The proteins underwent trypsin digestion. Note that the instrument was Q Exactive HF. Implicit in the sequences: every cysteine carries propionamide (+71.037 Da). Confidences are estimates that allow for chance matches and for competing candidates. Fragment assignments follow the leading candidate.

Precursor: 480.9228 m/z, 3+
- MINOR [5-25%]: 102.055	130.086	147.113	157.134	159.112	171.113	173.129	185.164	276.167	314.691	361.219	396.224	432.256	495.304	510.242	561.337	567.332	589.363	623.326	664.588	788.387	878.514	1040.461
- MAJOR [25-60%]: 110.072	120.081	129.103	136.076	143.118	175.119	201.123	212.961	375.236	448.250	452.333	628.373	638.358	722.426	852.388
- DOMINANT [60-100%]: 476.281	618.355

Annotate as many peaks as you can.
y1 +R at 175.12; y2 +T at 276.17; y3 +V at 375.24; y4 +T at 476.28; y5 +L at 589.36; b4 at 510.24; b5 +L at 623.33; b7 +ND at 852.39; b7-64 at 788.39; imm F at 120.08

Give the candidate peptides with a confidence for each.
KM[Oxidation]SFLNDLTVTR, very strong

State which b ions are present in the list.
b4, b5 and b7.

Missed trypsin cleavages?
Cleavage did not occur after K1; the total is 1.

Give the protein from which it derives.
Adipocyte plasma membrane-associated protein (APMAP, Q3T0E5), residues 195 to 206.

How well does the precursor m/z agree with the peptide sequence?
The theoretical value, m/z 480.9220, yields a relative error of +1.6 ppm.